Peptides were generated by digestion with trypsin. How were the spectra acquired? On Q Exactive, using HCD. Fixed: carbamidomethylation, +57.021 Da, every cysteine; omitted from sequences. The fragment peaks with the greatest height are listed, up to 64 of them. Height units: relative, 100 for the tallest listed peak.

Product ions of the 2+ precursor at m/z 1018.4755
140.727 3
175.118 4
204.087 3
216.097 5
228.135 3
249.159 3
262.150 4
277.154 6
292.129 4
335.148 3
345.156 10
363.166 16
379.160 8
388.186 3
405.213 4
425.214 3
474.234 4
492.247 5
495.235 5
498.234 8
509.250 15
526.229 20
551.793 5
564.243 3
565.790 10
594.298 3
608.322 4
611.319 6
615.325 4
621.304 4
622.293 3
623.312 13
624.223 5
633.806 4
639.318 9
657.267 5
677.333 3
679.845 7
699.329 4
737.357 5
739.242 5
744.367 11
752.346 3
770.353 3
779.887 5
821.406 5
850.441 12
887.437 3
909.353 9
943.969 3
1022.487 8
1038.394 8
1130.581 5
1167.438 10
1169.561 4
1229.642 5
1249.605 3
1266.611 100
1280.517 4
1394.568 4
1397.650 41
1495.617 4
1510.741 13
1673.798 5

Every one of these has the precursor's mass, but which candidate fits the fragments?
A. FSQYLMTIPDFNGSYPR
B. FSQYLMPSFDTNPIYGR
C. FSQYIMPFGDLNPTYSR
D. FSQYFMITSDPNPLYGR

FSQYIMPFGDLNPTYSR, choice C. Tally of matched b and y ions: 11 for A, 12 for B, 18 for C and 5 for D.

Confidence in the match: probable, 90%
Interpreted peaks:
175.118 → y1
216.097 → int(SQ)
228.135 → int(LN)
249.159 → int(YI-CO)
262.150 → y2
277.154 → int(YI)
292.129 → int(QY)
345.156 → b3-H2O
363.166 → b3
379.160 → int(SQY)
405.213 → int(QYI)
425.214 → y3
474.234 → y8-H2O++
492.247 → int(SQYI)
498.234 → a4
526.229 → b4
611.319 → a5
621.304 → b5-H2O
622.293 → b5-NH3
623.312 → y5
633.806 → y11++
639.318 → b5
699.329 → y12++
737.357 → y6
752.346 → b6-H2O
770.353 → b6
850.441 → y7
1022.487 → y9
1169.561 → y10
1266.611 → y11
1397.650 → y12
1510.741 → y13
1673.798 → y14